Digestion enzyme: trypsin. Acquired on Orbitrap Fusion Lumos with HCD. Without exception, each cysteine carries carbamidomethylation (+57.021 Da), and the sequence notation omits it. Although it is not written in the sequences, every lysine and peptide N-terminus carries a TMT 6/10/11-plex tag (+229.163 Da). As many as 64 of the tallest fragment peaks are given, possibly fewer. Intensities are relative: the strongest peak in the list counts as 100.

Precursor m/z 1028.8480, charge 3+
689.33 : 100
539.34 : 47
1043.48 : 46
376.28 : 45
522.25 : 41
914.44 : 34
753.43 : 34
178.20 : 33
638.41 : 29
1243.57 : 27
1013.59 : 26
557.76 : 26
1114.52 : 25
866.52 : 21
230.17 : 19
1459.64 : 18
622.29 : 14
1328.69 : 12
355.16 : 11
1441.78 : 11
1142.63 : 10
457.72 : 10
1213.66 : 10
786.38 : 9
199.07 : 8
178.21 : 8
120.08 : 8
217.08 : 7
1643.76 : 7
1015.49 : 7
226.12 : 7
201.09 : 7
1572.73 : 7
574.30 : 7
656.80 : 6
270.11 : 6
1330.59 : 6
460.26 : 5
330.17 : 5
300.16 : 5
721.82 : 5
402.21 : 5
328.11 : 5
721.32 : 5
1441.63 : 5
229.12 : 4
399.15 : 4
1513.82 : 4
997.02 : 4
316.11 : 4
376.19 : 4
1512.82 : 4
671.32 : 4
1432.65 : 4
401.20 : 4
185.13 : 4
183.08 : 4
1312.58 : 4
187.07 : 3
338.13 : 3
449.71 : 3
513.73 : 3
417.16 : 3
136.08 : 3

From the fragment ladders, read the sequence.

Given a precursor m/z of 1028.8480 and a charge of 3+, the neutral mass equals 3083.522 Da.

y ions read from the C-terminal end; the starting point is water plus a proton (19.018):
y1 376.28: +357.26 = K(+229.16)
y2 539.34: +163.06 = Y
y3 638.41: +99.07 = V
y4 753.43: +115.02 = D
y5 866.52: +113.09 = L/I
y6 1013.59: +147.07 = F
y7 1142.63: +129.04 = E
y8 1213.66: +71.03 = A
y9 1328.69: +115.03 = D
y10 1441.78: +113.09 = L/I
y11 1512.82: +71.04 = A
Remaining mass between the last y ion and MH+: 1571.71 = a gap (residues unknown)

The b series is read from the N-terminus and starts from a proton (1.007):
b2 460.26: +459.25 = perhaps E + T, or M + V, after taking off the terminal +229.16 (order unknown)
b3 574.30: +114.04 = N
b4 689.33: +115.03 = D
b5 786.38: +97.05 = P
b6 914.44: +128.06 = Q
b7 1043.48: +129.04 = E
b8 1114.52: +71.04 = A
b9 1243.57: +129.05 = E
b10 1330.59: +87.02 = S
b11 1459.64: +129.05 = E
b12 1572.73: +113.09 = L/I
b13 1643.76: +71.03 = A

The steps fix [459.25]NDPQEAESELALDAEFLDVYK, where a mass stands for residues that they leave open. Any L could be I.

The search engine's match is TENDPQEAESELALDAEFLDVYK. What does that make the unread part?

Gap 459.25 -> (+229.16)-TE (459.253)
Whole peptide: calculated 3083.523 Da, measured 3083.522.

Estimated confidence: near certain, 99%
Identified fragments: [(689.33, "b4"), (539.34, "y2"), (1043.48, "b7"), (376.28, "y1"), (914.44, "b6"), (753.43, "y4"), (638.41, "y3"), (1243.57, "b9"), (1013.59, "y6"), (1114.52, "b8"), (866.52, "y5"), (230.17, "cleaved tag"), (1459.64, "b11"), (1328.69, "y9"), (355.16, "internal PQE"), (1441.78, "y10"), (1142.63, "y7"), (1213.66, "y8"), (786.38, "b5"), (199.07, "internal ES-H2O"), (120.08, "imm F"), (217.08, "internal ES"), (1643.76, "b13"), (1015.49, "a7"), (226.12, "internal PQ"), (201.09, "internal EA"), (1572.73, "b12"), (574.30, "b3"), (1330.59, "b10"), (460.26, "b2"), (330.17, "internal SEL"), (300.16, "internal ALD"), (1441.63, "b11-H2O"), (229.12, "internal LD"), (1513.82, "y11 13C"), (316.11, "internal DAE"), (376.19, "internal FLD"), (1512.82, "y11"), (671.32, "b4-H2O"), (401.20, "internal SELA"), (185.13, "internal LA"), (183.08, "internal EA-H2O"), (1312.58, "b10-H2O"), (187.07, "internal DA"), (417.16, "internal EAES"), (136.08, "imm Y")]